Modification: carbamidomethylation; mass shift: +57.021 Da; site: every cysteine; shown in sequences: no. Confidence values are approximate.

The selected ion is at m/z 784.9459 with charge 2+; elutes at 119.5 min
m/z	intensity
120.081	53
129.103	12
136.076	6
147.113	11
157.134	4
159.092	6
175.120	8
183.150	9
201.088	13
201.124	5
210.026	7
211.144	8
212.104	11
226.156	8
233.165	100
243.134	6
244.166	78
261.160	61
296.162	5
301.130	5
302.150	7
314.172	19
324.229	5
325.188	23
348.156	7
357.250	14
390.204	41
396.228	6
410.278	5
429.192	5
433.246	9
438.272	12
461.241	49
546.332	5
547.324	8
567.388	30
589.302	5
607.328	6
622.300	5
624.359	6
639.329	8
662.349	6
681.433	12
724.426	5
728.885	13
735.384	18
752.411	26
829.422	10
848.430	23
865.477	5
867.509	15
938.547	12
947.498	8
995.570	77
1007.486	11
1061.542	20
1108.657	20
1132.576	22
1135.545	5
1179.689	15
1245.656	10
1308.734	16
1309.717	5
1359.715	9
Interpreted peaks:
ion	m/z
imm(F)	120.081
y1-18	129.103
y1	147.113
imm(W)	159.092
EA internal	201.088
NP internal	212.104
y2-18	226.156
a2	233.165
IE internal	243.134
y2	244.166
b2	261.160
IEA-18 internal	296.162
WN internal	301.130
IEA internal	314.172
PLL internal	324.229
y3	357.250
b3	390.204
GAWN internal	429.192
a4	433.246
b4	461.241
y5	567.388
y6	681.433
y7	867.509
y8	938.547
y9	995.570
y10	1108.657
y11	1179.689
y12	1308.734
Putative peptide: FIEAIGAWNPLLPK
Reliability: confident, 99%
Mods: none | Precursor error: +0.6 ppm | Explained intensity: 67% | Bond coverage: 11 of 13 | Precursor neutral mass: 1567.877 Da | Order not fixed by the main ion series: F1-I2, P10-L11
Likely co-fragmented peptide: LPNLANVWDVVSSR [z=2] - y1 175.120, b2 211.144, b3 325.188, b4 438.272, y5 547.324, y6 662.349, y7 848.430, y8 947.498, y9 1061.542, y10 1132.576, y11 1245.656

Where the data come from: The digestion used trypsin. The peptides were measured on Q Exactive.